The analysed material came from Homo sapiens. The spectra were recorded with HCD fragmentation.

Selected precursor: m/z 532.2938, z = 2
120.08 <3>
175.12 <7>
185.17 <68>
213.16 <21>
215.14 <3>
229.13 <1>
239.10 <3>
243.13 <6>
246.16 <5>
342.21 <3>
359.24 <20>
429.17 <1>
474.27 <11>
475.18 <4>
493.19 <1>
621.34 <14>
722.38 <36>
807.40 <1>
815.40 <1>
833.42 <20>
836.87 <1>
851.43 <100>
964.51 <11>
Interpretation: VIETFDIAR
Probability: 0.99
Chemical formula: C48H78N12O15
Calculated mass: 1062.5710 Da
Error: +2.0 ppm
Matched intensity: 97%
Source protein: START domain-containing protein 10 (STARD10, Q9Y365)
Taxon: Homo sapiens
Identified fragments: 175.12 y1 | 246.16 y2 | 359.24 y3 | 474.27 y4 | 621.34 y5 | 722.38 y6 | 851.43 y7 | 964.51 y8 | 213.16 b2 | 342.21 b3 | 229.13 y2-NH3 | 833.42 y7-H2O | 185.17 a2 | 215.14 internal IE-CO | 243.13 internal IE | 493.19 internal ETFD | 120.08 immonium F